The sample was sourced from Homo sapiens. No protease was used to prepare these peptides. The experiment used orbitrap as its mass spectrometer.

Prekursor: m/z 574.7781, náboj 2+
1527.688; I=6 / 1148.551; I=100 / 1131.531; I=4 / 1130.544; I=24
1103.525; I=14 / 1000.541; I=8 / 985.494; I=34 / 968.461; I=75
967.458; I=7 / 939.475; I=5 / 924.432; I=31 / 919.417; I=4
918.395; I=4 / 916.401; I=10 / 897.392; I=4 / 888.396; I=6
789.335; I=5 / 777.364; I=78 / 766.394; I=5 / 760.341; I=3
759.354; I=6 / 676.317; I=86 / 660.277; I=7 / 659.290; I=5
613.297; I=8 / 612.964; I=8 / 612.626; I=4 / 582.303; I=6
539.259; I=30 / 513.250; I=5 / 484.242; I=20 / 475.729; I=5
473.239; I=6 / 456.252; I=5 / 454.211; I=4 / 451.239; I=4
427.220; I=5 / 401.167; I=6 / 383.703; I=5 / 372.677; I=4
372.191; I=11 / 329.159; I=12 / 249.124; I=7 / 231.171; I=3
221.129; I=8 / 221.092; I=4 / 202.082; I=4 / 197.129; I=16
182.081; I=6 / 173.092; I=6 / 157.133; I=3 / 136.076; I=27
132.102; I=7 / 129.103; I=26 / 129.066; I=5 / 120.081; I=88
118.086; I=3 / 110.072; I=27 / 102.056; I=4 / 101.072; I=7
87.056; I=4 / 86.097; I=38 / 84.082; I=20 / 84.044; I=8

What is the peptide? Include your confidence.
(-17.03)-QIFTHRSNY (0.99)

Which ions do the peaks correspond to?
182.08 is y(1) +Y, 539.26 is y(4) +RSN, 676.32 is y(5) +H, 777.36 is y(6) +T, 924.43 is y(7) +F, 372.19 is b(3) +(-17.03)-QIF, 473.24 is b(4) +T, 766.39 is b(6) +HR, 383.70 is b(6)++, 427.22 is b(7)++ +S, 484.24 is b(8)++ +N, 659.29 is y(5)-NH3, 759.35 is y(6)-H2O, 760.34 is y(6)-NH3, 454.21 is y(7)-NH3++, 475.73 is b(8)-NH3++, 84.04 is a(1), 197.13 is a(2), 1148.55 is p, 202.08 is internal SN, 221.13 is internal FT-CO, 249.12 is internal FT, 86.10 is L/I immonium, 87.06 is N immonium, 101.07 is Q immonium, 110.07 is H immonium, 120.08 is F immonium, 136.08 is Y immonium

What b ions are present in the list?
b3, b4, b6, b7 and b8.

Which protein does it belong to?
Zinc finger protein Rlf (RLF, Q13129), residues 1453 to 1461.

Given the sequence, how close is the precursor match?
theoretical_mz=574.7778; error=+0.5 ppm.